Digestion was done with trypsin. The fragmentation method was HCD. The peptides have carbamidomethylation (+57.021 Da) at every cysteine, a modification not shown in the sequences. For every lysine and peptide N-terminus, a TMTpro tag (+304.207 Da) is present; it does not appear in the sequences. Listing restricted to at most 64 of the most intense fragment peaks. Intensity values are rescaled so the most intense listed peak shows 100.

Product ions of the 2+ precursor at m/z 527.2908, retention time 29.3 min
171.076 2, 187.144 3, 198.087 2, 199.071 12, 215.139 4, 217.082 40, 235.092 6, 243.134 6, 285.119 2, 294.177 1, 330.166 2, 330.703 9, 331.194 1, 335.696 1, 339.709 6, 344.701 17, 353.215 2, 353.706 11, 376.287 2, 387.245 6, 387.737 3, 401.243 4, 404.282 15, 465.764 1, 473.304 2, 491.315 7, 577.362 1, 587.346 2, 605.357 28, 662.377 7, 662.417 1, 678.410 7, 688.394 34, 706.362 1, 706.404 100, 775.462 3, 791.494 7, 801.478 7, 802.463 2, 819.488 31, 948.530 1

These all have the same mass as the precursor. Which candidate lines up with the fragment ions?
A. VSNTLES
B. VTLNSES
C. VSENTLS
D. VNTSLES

A, VSNTLES. Matched b and y ion counts: 7 for A, 4 for B, 3 for C and 5 for D.

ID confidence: very strong, 99%
Interpreted peaks:
- TL-CO internal, 187.14
- TL internal, 215.14
- y2-H2O, 217.08
- y2, 235.09
- LE internal, 243.13
- y3-H2O, 330.17
- a1, 376.29
- b1, 404.28
- b2-H2O, 473.30
- b2, 491.32
- a3, 577.36
- b3-H2O, 587.35
- b3, 605.36
- a4, 678.41
- b4-H2O, 688.39
- b4, 706.40
- a5, 791.49
- b5-H2O, 801.48
- b5-NH3, 802.46
- b5, 819.49
- b6, 948.53